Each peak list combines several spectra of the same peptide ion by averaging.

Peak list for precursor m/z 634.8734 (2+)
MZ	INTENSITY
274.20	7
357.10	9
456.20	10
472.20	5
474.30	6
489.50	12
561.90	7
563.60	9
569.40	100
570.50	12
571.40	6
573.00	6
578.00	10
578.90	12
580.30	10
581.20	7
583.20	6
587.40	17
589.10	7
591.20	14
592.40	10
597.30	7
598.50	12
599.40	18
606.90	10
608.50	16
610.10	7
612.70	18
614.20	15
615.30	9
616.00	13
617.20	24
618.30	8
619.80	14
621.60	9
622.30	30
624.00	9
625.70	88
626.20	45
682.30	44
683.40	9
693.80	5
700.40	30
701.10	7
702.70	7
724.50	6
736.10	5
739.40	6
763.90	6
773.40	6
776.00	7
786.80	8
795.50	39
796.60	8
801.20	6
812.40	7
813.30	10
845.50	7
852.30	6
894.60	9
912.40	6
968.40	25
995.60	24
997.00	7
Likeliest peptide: IC[Carbamidomethyl]TVILPSPLR
Confidence: secure
Modifications: carbamidomethylation on C2 | Monoisotopic mass: 1267.7322 Da | Share of listed intensity explained: 45% | Backbone bonds with an ion: 6 of 10 | Source protein: Probable lipase C14C8.15 (SPBC14C8.15, O60095) | Residues: 32-42 | Species: Schizosaccharomyces pombe
Ion assignments: 472.20 y4, 569.40 y5, 682.30 y6, 795.50 y7, 894.60 y8, 995.60 y9, 274.20 b2, 474.30 b4, 587.40 b5, 700.40 b6, 357.10 b3-H2O, 456.20 b4-H2O, 625.70 p-H2O++, 570.50 y5 isotope, 683.40 y6 isotope, 796.60 y7 isotope

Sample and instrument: The sample was prepared from Schizosaccharomyces pombe. Ions fragmented via CID. The fragment scans are low resolution (about ±0.5 m/z).